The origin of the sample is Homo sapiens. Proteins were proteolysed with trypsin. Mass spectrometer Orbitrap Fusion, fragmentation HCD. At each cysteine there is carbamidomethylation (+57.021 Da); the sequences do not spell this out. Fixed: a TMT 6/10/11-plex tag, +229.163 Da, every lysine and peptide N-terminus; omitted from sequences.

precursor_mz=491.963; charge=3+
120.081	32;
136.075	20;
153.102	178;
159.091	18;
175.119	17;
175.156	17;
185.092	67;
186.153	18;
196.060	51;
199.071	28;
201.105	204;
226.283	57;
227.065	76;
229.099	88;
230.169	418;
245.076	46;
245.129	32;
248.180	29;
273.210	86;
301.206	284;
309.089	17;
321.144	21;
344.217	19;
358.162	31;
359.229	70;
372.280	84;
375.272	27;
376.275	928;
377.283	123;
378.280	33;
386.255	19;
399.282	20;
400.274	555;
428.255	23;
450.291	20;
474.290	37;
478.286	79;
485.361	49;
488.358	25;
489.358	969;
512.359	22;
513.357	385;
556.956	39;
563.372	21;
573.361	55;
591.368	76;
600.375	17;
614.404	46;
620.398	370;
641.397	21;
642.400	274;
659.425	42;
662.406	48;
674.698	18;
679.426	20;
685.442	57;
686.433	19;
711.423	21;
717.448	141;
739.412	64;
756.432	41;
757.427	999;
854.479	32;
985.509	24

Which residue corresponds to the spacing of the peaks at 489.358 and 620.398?
Gap 131.040: methionine (M), residue mass 131.040.

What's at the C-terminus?
It is lysine (K).

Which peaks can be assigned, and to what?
{"757.43": "b5", "489.36": "y2", "376.28": "y1", "400.27": "b2", "230.17": "tag ion", "513.36": "b3", "620.40": "y3", "301.21": "b1", "642.40": "b4", "201.11": "int(PM-CO)", "717.45": "y4", "229.10": "int(PM)", "273.21": "a1", "372.28": "a2", "227.07": "int(ED-H2O)", "359.23": "y4^2+", "739.41": "b5-H2O", "485.36": "a3", "614.40": "a4", "245.08": "int(ED)", "245.13": "int(ML)", "854.48": "b6", "358.16": "int(LED)"}

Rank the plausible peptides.
AVLEDPMLK (confidence 0.99)

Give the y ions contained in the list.
y1, y2, y3 and y4.

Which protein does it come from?
Phosphatidylinositol 3-kinase catalytic subunit type 3 (PIK3C3, Q8NEB9), residues 37 to 45.

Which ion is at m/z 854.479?
m/z 854.479 is due to b6, that is, the first 6 residues (AVLEDP), charge 1+.

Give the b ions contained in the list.
b1, b2, b3, b4, b5 and b6.